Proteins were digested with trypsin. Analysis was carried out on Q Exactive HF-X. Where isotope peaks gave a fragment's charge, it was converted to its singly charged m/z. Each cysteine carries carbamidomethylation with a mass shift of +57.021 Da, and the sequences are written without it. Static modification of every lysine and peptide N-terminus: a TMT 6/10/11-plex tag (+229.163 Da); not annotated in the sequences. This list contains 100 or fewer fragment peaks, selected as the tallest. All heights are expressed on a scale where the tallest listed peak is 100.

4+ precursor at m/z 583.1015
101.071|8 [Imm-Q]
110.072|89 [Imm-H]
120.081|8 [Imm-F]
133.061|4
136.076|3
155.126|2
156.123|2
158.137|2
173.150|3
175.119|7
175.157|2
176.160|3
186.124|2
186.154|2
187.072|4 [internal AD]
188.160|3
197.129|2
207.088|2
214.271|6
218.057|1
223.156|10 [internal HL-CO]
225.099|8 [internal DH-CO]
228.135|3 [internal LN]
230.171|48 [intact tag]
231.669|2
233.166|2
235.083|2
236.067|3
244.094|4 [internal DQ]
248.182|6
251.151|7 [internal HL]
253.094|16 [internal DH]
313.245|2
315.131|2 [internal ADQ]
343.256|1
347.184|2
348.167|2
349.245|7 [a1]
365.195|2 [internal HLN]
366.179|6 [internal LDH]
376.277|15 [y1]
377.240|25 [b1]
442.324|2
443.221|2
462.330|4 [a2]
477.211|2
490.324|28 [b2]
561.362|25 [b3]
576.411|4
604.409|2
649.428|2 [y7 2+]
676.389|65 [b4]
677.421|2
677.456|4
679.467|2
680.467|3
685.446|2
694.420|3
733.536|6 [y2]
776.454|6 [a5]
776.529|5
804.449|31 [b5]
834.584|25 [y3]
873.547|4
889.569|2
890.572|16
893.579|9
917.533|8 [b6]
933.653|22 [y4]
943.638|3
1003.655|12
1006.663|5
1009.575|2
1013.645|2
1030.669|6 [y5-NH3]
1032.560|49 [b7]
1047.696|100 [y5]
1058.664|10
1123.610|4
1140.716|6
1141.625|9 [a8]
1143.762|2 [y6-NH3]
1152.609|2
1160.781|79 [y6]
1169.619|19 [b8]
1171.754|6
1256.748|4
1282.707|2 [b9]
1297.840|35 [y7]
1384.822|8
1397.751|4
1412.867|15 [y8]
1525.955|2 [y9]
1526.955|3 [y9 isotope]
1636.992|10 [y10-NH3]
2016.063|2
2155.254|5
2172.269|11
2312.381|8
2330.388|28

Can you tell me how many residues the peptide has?
Length: 14 residues.

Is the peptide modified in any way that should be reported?
Negative.

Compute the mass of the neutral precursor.
Mass (neutral) 2328.377 Da, computed as (m/z − 1.00728) × 4.

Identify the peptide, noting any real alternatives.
{"FIADQLDHLNVTKK": "99%"}

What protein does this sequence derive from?
Large ribosomal subunit protein mL63 (MRPL57, Q9BQC6), residues 87 to 100.

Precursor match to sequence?
Theoretical m/z 583.1016; mass error -0.2 ppm.

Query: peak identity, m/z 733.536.
At m/z 733.536 the ion is y2, which denotes the last 2 residues (KK), charge 1+.